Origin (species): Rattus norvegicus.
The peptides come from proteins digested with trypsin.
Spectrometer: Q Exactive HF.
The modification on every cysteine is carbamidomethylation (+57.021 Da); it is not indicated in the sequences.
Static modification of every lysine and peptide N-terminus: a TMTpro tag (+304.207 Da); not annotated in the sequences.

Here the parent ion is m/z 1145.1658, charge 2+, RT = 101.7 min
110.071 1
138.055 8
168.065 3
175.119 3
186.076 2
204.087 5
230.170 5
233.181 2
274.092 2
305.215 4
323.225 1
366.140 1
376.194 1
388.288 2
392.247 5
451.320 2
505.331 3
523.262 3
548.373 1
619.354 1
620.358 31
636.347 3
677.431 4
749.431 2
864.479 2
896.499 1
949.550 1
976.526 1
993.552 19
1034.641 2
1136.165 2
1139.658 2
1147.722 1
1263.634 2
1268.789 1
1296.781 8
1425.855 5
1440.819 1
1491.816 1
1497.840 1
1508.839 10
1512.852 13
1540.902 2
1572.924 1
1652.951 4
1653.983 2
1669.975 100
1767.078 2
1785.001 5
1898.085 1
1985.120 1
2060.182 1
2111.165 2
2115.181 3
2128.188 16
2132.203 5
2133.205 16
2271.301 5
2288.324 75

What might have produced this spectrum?
SLDPFKPFIIFSNR
Match confidence: 0.99

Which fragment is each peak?
175.119: y1
376.194: y3
523.262: y4
636.347: y5
749.431: y6
896.499: y7
993.552: y8
1425.855: y9
1572.924: y10
1669.975: y11
1785.001: y12
1898.085: y13
949.550: y13^2
392.247: b1
505.331: b2
620.358: b3
864.479: b5
1296.781: b6
1540.902: b8
1653.983: b9
1767.078: b10
976.526: y8-NH3
1652.951: y11-NH3
1268.789: a6
1136.165: p-H2O^2
677.431: internal-PFK
1034.641: internal-PFKPFI
305.215: cleaved tag

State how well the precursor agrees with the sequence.
Expected m/z 1145.1662; deviation -0.3 ppm.